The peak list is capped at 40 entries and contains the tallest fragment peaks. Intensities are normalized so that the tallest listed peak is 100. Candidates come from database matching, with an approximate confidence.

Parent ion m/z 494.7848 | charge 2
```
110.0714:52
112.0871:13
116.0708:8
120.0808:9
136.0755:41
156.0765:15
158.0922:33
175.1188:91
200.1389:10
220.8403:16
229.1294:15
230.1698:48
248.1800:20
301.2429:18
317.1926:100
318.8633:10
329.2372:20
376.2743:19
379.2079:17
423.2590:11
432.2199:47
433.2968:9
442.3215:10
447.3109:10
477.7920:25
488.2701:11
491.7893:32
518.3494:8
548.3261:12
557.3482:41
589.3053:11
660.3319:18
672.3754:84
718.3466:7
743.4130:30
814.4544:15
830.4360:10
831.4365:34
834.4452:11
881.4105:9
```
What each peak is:
ion	m/z
y(1)	175.1188
y(3)	317.1926
y(4)	432.2199
y(6)	660.3319
b(1)	329.2372
b(2)	442.3215
b(3)	557.3482
b(4)	672.3754
b(5)	743.4130
b(6)	814.4544
y(1)-NH3	158.0922
y(2)-NH3	229.1294
a(1)	301.2429
imm R-NH3	112.0871
intact tag	230.1698
ID: [+229.1629]-VLDDAAR
P(correct): 99%
PTMs: a TMT 6/10/11-plex tag on the N-terminus | Molecular formula: C39[13C]4H74N11[15N]O14 | Theoretical neutral mass: 987.5552 Da | Share of listed intensity explained: 58% | Cleavages seen: 6 of 6 | Measured neutral mass: 987.555 Da | Order not shown by the fragments: none

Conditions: Sampled organism(s): Oceanidesulfovibrio marinus. Recorded for this sample: run type: fraction series; strain: CS1; material: cells. Digestion: trypsin. Fragmentation was carried out by HCD, with Q Exactive Plus as the instrument.